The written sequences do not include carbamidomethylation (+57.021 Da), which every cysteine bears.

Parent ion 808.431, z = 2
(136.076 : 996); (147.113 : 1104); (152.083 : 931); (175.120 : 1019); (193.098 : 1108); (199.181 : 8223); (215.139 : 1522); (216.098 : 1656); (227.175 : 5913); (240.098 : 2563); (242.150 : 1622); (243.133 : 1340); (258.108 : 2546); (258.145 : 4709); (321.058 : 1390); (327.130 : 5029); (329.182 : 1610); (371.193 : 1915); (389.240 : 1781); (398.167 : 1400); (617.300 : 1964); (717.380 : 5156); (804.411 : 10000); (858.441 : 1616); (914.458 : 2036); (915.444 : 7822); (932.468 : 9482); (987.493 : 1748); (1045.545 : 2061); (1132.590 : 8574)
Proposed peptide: LLEQSIQSAQEIEK
Assignment confidence: secure, 99%
Chemical formula: C69H118N18O26
Intensity explained: 83%
Cleavages seen: 8 of 13
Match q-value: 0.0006
Neutral mass: 1614.847 Da
Order taken from the database: E3-Q4, A9-E11, I12-E13
Peak assignments:
147.113 y1
199.181 a2
215.139 internal-LE-CO
216.098 internal-QS
227.175 b2
240.098 internal-EQ-H2O
242.150 internal-IQ
243.133 internal-LE
258.108 internal-EQ
258.145 y2-H2O
329.182 internal-QSI
371.193 internal-LEQ
389.240 y3
717.380 y6
804.411 y7
914.458 y8-H2O
915.444 y8-NH3
932.468 y8
1045.545 y9
1132.590 y10

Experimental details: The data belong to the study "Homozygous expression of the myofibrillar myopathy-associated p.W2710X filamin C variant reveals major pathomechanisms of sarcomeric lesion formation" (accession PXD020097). Species sampled: Mus musculus. Protease: trypsin. The instrument in this experiment was Q Exactive.